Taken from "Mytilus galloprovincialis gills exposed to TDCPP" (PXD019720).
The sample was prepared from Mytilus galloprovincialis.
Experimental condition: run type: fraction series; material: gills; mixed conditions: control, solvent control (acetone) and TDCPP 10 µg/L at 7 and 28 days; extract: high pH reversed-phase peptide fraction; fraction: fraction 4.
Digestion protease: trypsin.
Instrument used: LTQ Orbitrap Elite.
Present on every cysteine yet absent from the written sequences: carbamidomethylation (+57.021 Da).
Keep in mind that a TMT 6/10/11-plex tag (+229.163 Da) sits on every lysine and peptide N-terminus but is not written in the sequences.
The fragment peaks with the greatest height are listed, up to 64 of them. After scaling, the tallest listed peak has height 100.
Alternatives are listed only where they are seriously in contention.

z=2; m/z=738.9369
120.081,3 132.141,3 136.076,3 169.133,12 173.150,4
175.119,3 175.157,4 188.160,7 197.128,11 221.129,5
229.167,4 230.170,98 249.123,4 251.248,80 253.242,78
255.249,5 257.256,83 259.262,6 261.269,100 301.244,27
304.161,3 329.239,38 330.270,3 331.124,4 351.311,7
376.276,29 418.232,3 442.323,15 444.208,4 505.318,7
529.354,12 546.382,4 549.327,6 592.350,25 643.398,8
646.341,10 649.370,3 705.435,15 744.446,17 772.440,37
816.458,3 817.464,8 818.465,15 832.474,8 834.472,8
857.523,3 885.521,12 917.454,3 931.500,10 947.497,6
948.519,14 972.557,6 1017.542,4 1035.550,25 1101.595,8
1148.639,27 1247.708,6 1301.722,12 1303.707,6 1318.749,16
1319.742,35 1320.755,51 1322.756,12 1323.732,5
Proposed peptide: VLSNEISEK
Reliability: confident, 99%
Molecular formula: C59[13C]8H115N13[15N]2O21
Backbone bonds with an ion: 8 of 8
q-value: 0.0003
Stretches of unproven order: none
Fragment matches:
- tag ion, 230.170
- a1, 301.244
- b1, 329.239
- int. SNE, 331.124
- y1, 376.276
- b2, 442.323
- int. LSNE, 444.208
- y2, 505.318
- b3, 529.354
- y3, 592.350
- b4, 643.398
- y4, 705.435
- a5, 744.446
- b5, 772.440
- y5, 834.472
- a6, 857.523
- b6, 885.521
- y6-NH3, 931.500
- y6, 948.519
- b7, 972.557
- y7-H2O, 1017.542
- y7, 1035.550
- b8, 1101.595
- y8, 1148.639